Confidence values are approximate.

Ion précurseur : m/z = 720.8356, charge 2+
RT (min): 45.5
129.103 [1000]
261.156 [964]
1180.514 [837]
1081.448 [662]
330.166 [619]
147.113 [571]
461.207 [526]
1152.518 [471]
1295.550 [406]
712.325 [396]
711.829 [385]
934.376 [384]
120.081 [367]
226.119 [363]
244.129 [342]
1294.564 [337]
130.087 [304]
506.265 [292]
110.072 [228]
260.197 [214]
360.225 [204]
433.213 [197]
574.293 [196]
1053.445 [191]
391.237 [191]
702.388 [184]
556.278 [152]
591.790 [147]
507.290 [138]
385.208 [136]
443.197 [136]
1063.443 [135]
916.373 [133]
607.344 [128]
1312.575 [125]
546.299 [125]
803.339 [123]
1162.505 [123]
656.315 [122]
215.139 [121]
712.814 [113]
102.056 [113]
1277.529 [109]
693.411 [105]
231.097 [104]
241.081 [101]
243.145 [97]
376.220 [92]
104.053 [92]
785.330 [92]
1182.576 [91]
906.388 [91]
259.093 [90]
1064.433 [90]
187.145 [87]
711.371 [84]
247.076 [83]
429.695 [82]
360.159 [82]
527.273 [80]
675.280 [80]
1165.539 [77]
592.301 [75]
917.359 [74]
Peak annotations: [(102.056, "a1"), (104.053, "imm(M)"), (120.081, "imm(F)"), (129.103, "y1-H2O"), (130.087, "y1-NH3"), (147.113, "y1"), (231.097, "a2"), (241.081, "b2-H2O"), (243.145, "y2-H2O"), (244.129, "y2-NH3"), (259.093, "b2"), (261.156, "y2"), (360.225, "y3"), (507.290, "y4"), (527.273, "y8++"), (591.790, "y9++"), (656.315, "y10++"), (675.280, "b5"), (711.829, "precursor-H2O++"), (712.325, "precursor-NH3++"), (785.330, "b6-H2O"), (803.339, "b6"), (906.388, "a7"), (916.373, "b7-H2O"), (917.359, "b7-NH3"), (934.376, "b7"), (1053.445, "a8"), (1063.443, "b8-H2O"), (1081.448, "b8"), (1152.518, "a9"), (1162.505, "b9-H2O"), (1165.539, "y9-NH3"), (1180.514, "b9"), (1182.576, "y9"), (1277.529, "b10-NH3"), (1294.564, "b10")]
Putative peptide: EEEMRQMFVNK (confidence 99%)
Share of listed intensity explained: 65%

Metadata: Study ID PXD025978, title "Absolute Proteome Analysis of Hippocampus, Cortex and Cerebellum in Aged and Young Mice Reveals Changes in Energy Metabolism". Material from Mus musculus was analysed. The sample: strain: C57BL/10J; extract: SDS lysate, MED FASP LysC and trypsin digest. The protein sample was treated with trypsin for digestion. Run on Q Exactive HF, fragmented with HCD.